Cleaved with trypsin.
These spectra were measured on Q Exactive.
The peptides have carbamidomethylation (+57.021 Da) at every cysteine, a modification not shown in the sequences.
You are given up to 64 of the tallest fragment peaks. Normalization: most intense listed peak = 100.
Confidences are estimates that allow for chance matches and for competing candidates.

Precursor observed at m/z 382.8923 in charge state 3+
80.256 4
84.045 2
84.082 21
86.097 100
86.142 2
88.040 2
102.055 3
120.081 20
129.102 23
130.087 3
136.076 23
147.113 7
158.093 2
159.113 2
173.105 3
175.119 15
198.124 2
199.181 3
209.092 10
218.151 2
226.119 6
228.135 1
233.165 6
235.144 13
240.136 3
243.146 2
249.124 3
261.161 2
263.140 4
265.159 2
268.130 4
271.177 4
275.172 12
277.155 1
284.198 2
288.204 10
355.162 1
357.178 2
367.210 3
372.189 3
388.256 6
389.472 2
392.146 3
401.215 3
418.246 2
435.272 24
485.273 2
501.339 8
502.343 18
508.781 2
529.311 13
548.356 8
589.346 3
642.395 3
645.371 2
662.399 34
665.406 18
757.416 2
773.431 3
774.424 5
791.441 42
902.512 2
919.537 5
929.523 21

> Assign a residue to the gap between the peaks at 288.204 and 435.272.
Subtraction gives 147.068, which matches the residue mass of phenylalanine (F) (147.068).

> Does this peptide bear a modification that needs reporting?
No, there is none to report.

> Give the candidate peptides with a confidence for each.
INKENLFLR (secure, 99%)

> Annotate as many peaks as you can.
84.05: Imm-E-H2O
84.08: Imm-K-NH3
86.10: Imm-L/I
102.06: Imm-E
120.08: Imm-F
158.09: y1-NH3
175.12: y1
228.14: b2
233.17: int. LF-CO
243.15: int. NK
261.16: int. LF
271.18: y2-NH3
288.20: y2
357.18: int. ENL
372.19: int. NKE
418.25: y3-NH3
435.27: y3
485.27: b4
508.78: y8-NH3^2
548.36: y4
645.37: y5-NH3
662.40: y5
773.43: y6-H2O
791.44: y6
902.51: y7-NH3
919.54: y7

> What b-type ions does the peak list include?
b2 and b4.

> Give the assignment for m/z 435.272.
That's y3 at m/z 435.272, in other words the last 3 residues (FLR), charge 1+.